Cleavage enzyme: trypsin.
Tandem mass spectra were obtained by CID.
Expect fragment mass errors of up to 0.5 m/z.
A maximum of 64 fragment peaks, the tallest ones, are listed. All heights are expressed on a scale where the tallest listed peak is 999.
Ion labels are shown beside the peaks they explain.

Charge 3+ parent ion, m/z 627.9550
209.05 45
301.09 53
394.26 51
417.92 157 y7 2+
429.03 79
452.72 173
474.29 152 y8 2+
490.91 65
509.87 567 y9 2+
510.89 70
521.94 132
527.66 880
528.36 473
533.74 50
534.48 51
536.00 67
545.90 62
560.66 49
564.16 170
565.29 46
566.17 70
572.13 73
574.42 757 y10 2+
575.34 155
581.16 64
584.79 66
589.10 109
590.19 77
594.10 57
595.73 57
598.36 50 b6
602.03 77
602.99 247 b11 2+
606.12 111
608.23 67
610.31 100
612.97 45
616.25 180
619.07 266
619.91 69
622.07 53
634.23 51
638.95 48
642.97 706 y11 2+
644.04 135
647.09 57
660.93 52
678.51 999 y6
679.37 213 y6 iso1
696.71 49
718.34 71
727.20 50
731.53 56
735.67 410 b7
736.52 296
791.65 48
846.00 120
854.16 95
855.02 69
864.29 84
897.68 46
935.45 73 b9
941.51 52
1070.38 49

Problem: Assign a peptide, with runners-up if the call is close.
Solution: [Gln->pyro-Glu]-QGDQDAHEAIRPSSTMR
Confidence: 99%

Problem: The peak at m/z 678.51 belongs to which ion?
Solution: The peak at m/z 678.51 is the ion y6, which here means the last 6 residues (PSSTMR), charge 1+.